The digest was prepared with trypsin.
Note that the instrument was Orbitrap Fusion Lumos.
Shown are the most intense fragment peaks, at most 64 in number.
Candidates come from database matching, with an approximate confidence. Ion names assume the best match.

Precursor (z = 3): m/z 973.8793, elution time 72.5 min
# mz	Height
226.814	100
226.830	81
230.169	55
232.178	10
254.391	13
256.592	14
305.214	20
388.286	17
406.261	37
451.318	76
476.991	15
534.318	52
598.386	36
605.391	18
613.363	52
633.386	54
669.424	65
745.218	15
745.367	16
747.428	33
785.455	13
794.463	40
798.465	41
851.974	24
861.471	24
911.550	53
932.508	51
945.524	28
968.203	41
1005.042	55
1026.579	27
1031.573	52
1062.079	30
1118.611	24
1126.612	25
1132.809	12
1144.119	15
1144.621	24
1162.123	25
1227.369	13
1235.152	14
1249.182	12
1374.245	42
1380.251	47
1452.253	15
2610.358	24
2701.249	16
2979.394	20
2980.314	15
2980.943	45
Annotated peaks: y1 (451.32), y2 (598.39), y3 (669.42), y4 (798.47), y5 (911.55), y6 (1026.58), y8²⁺ (794.46), y9²⁺ (851.97), y15²⁺ (1144.12), b1 (406.26), b2 (534.32), b3 (633.39), b4 (747.43), b5 (861.47), b6 (932.51), b7 (1031.57), b8 (1118.61), b13²⁺ (1005.04), b17²⁺ (1235.15), y8-H2O²⁺ (785.46), y17-NH3²⁺ (1249.18), a3 (605.39), prec-NH3³⁺ (968.20), tag ion (305.21), y15²⁺ 13C (1144.62)
Possible peptides:
* (+304.21)-TQVNNAVSVDEK(+304.21)DIEAFK(+304.21) - almost certain
Modifications: a TMTpro tag on the N-terminus, a TMTpro tag on K12 and a TMTpro tag on K18 | Precursor error: -0.3 ppm | Intensity explained: 55% | Cleavages seen: 16 of 17 | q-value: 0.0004 | Order not shown by the fragments: E11-K12